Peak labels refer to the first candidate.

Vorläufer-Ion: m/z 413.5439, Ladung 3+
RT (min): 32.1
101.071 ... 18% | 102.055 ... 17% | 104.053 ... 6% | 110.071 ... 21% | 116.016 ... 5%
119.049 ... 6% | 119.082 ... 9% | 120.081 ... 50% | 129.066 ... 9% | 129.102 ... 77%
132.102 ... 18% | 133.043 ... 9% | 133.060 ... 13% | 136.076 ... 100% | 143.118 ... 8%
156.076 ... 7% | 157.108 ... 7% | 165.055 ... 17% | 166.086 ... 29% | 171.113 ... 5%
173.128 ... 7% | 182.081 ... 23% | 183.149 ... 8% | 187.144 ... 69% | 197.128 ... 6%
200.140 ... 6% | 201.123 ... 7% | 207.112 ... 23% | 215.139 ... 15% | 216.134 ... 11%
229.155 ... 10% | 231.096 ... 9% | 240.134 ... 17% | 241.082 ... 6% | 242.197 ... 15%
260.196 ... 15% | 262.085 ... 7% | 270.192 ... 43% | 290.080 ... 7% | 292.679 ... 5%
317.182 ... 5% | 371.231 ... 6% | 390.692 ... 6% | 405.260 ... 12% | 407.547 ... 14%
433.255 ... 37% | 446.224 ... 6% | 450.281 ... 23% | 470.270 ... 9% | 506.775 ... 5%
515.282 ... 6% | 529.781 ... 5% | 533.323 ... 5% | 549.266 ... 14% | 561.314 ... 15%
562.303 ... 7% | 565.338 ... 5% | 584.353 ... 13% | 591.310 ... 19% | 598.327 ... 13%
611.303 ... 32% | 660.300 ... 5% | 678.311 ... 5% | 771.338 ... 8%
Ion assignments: {"132.102": "y1", "260.196": "y2", "549.266": "y4", "678.311": "y5", "270.192": "b2", "433.255": "b3", "561.314": "b4", "371.231": "y3-H2O", "660.300": "y5-H2O", "242.197": "a2", "405.260": "a3", "101.071": "immonium Q", "102.055": "immonium E", "133.043": "immonium C(cam)", "136.076": "immonium Y"}
Matches: {"RLYQEC(cam)EKL": "confident, 99%"}
Mods: carbamidomethylation on C6 | Molecular formula: C53H87N15O17S | Share of listed intensity explained: 32% | Bonds covered: 6 of 8 | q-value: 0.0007 | Order not shown by the fragments: R1-L2, C6-E7

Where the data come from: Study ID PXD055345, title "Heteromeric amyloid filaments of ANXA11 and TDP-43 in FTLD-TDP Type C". Species of origin: Homo sapiens. Sample conditions: material: prefrontal cortex, sarkosyl-insoluble filament extract; clinical group: FTLD-TDP type C; extract: sarkosyl-insoluble, chymotrypsin digest; fraction: 1. The proteins were cleaved with chymotrypsin. Tandem mass spectra were obtained on Q Exactive Plus by means of HCD fragmentation.